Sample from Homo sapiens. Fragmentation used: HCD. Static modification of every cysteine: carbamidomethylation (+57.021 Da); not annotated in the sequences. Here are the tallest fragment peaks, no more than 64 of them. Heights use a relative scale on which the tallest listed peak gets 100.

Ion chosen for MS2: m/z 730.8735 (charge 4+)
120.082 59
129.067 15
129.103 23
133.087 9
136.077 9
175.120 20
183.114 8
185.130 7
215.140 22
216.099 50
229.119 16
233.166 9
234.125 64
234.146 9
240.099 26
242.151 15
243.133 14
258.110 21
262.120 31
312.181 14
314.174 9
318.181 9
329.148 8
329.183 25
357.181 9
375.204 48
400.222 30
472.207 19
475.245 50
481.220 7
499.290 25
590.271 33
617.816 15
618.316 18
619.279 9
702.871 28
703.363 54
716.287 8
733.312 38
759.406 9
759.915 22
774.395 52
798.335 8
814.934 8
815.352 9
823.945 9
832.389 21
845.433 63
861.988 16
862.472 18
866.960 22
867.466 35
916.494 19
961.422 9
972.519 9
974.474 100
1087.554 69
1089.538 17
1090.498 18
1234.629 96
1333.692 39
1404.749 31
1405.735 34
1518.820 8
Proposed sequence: NFLENDVEQVSQLAVFIEAALDYHR (almost certain)
Elemental formula: C131H198N34O42
Monoisotopic mass: 2919.4403 Da
Precursor mass error: +8.4 ppm
Share of listed intensity explained: 83%
Protein: Endophilin-A3 (SH3GL3, Q99963)
Protein positions: 203-227
Precursor neutral mass: 2919.465 Da
Ion assignments:
| m/z | ion |
|---|---|
| 120.082 | imm(F) |
| 136.077 | imm(Y) |
| 175.120 | y1 |
| 185.130 | LA internal |
| 215.140 | LE-CO internal |
| 216.099 | SQ internal |
| 229.119 | VE internal |
| 234.125 | a2 |
| 240.099 | EQ-H2O internal |
| 242.151 | QL internal |
| 243.133 | LE internal |
| 258.110 | EQ internal |
| 262.120 | b2 |
| 312.181 | y2 |
| 314.174 | IEA internal |
| 318.181 | AVF internal |
| 329.148 | NDV internal |
| 329.183 | SQL internal |
| 357.181 | LEN internal |
| 375.204 | b3 |
| 400.222 | SQLA internal |
| 472.207 | LEND internal |
| 475.245 | y3 |
| 590.271 | y4 |
| 617.816 | y10^2+ |
| 618.316 | y10^2+ isotope |
| 702.871 | y12^2+ |
| 703.363 | y5 |
| 716.287 | b6-NH3 |
| 733.312 | b6 |
| 759.406 | y13^2+ |
| 774.395 | y6 |
| 814.934 | y14-NH3^2+ |
| 815.352 | b7-NH3 |
| 832.389 | b7 |
| 845.433 | y7 |
| 866.960 | y15^2+ |
| 867.466 | y15^2+ isotope |
| 916.494 | y16^2+ |
| 961.422 | b8 |
| 974.474 | y8 |
| 1087.554 | y9 |
| 1234.629 | y10 |
| 1333.692 | y11 |
| 1404.749 | y12 |